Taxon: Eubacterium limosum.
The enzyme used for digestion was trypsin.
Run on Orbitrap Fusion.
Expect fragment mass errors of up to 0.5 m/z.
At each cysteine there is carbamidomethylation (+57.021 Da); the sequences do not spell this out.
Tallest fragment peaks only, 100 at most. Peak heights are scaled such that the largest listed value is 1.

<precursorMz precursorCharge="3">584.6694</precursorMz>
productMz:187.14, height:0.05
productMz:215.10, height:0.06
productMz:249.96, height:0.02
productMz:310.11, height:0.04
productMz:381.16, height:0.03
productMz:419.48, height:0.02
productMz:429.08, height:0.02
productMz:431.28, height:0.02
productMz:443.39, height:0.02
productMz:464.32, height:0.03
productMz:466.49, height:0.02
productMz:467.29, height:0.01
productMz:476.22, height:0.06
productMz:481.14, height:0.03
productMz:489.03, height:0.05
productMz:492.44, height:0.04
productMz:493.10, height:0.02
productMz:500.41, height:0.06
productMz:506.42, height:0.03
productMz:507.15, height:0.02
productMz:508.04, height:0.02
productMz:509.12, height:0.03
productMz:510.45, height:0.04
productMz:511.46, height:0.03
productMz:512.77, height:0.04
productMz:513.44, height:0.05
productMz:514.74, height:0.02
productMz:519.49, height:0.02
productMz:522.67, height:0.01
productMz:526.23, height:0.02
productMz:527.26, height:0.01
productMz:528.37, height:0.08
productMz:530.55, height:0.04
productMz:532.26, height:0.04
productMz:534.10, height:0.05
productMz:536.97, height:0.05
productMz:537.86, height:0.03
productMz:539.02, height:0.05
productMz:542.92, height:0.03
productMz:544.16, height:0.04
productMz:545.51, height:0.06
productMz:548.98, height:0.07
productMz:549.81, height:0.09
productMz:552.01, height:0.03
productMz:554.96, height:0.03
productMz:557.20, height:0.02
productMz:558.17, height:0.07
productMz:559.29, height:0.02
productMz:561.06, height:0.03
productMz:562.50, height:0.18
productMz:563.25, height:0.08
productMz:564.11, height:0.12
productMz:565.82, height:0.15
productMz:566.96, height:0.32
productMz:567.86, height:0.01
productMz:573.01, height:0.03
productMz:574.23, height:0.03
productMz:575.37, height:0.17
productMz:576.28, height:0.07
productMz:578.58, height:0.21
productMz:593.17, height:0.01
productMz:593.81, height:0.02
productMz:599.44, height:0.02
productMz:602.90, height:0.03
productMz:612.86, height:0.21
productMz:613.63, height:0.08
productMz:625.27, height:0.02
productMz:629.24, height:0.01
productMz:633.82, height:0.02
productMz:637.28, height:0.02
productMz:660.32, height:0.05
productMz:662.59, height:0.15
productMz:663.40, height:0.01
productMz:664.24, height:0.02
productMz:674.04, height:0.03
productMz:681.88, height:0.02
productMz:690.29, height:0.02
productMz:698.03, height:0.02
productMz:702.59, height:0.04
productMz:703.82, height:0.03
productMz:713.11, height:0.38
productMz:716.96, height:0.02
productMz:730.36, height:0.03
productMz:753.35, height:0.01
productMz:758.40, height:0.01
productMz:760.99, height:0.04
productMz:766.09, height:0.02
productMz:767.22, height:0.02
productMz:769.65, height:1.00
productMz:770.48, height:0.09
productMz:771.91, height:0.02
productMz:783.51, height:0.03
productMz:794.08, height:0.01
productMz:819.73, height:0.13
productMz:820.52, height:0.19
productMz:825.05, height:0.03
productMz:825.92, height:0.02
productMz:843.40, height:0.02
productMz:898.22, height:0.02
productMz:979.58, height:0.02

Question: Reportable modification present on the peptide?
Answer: No, none to report.

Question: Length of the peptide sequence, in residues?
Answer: Residues: 16.

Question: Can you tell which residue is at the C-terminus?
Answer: K (lysine).

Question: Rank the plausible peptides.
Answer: ITITVTGDEHILAQIK - confident

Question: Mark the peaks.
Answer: [(187.14, "a2"), (215.10, "b2"), (528.37, "b5"), (562.50, "y10++"), (578.58, "precursor-H2O+++"), (612.86, "y11++"), (662.59, "y12++"), (713.11, "y13++"), (769.65, "y14++"), (819.73, "y15++")]

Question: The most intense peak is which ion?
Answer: The ion y14++ gives the peak at m/z 769.65; it corresponds to the last 14 residues (ITVTGDEHILAQIK), charge 2+.

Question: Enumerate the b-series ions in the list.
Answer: b2 and b5.

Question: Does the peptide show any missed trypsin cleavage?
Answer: No, none.